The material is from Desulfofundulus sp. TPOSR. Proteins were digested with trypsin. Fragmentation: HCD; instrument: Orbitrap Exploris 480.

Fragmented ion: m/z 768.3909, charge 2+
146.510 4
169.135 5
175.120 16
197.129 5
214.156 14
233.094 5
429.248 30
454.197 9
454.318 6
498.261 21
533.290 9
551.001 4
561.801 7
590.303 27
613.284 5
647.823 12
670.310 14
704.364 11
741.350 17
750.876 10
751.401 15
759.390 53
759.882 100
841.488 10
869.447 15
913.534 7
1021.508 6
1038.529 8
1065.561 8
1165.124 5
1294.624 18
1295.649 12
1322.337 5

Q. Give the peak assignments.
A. 175.120 = y(1), 498.261 = y(3), 613.284 = y(4), 670.310 = y(5), 741.350 = y(6), 869.447 = y(7), 1065.561 = y(9), 533.290 = y(9)++, 561.801 = y(10)++, 590.303 = y(11)++, 1294.624 = y(12), 647.823 = y(12)++, 704.364 = y(13)++, 1038.529 = b(11), 454.197 = b(5)-NH3, 1021.508 = b(11)-NH3, 214.156 = a(2), 759.390 = prec-H2O++, 759.882 = prec-NH3++, 169.135 = internal PV-CO, 197.129 = internal PV

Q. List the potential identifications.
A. QIDGGPVKAGDWHR
How sure: almost certain
Runners-up: -